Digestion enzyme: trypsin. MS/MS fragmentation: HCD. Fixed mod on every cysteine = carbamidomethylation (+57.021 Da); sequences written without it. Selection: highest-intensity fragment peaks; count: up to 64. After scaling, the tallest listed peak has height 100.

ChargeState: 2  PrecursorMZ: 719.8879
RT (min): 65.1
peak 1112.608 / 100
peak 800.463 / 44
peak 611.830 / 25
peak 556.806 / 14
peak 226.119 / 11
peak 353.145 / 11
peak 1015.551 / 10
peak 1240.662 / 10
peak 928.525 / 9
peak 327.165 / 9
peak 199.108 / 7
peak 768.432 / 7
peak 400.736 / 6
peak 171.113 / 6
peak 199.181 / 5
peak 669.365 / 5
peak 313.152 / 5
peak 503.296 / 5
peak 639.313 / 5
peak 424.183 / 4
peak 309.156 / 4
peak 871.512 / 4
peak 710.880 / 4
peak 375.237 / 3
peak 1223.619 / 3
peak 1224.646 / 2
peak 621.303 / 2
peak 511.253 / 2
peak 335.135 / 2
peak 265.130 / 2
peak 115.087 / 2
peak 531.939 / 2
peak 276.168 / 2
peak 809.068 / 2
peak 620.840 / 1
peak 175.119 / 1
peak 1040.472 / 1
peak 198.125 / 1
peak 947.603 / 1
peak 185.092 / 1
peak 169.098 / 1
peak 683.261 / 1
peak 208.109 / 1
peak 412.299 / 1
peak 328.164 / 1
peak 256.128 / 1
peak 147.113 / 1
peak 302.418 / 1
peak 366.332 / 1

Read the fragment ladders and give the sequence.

Precursor: m/z 719.8879; charge: 2+; neutral mass: 1437.761 Da.

Series: y; read from: C-terminus; start: water plus a proton (19.018):
y1 175.119: +156.101 = R
y2 276.168: +101.049 = T
y3 375.237: +99.069 = V
y4 503.296: +128.059 = Q
y? 800.463: +297.167 = a stretch that the mass alone does not identify
y? 871.512: +71.049 = A
y? 928.525: +57.013 = G
y? 1015.551: +87.026 = S
y? 1112.608: +97.057 = P
y? 1240.662: +128.054 = Q
Subtract the last y ion from the whole peptide (MH+): 198.11 = tentatively P + T, order unknown

Take a proton (1.007) as the start and read the b series from the N-terminus:
b2 199.108: +198.101 = tentatively P + T, order unknown
b3 327.165: +128.057 = Q
b5 511.253: +184.088 = tentatively P + S, order unknown
b? 639.313: +128.060 = tentatively Q, or A + G, order unknown

Sequence with mass gaps: [gap 198.101]QPSGA[gap 297.167]QVTR.

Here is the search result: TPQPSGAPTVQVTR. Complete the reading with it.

198.101: TP, 198.100 by calculation
297.167: PTV, 297.169 by calculation
Whole peptide: calculated 1437.758 Da, measured 1437.761.

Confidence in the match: 99%
What each peak is:
m/z 175.12: y1
m/z 276.17: y2
m/z 375.24: y3
m/z 503.30: y4
m/z 800.46: y7
m/z 400.74: y7++
m/z 871.51: y8
m/z 928.53: y9
m/z 1015.55: y10
m/z 1112.61: y11
m/z 556.81: y11++
m/z 1240.66: y12
m/z 620.84: y12++
m/z 669.37: y13++
m/z 199.11: b2
m/z 327.17: b3
m/z 511.25: b5
m/z 639.31: b7
m/z 611.83: y12-H2O++
m/z 309.16: b3-H2O
m/z 621.30: b7-H2O
m/z 171.11: a2
m/z 710.88: p-H2O++
m/z 169.10: int AP
m/z 185.09: int PS
m/z 198.13: int PQ-CO
m/z 226.12: int PQ
m/z 313.15: int QPS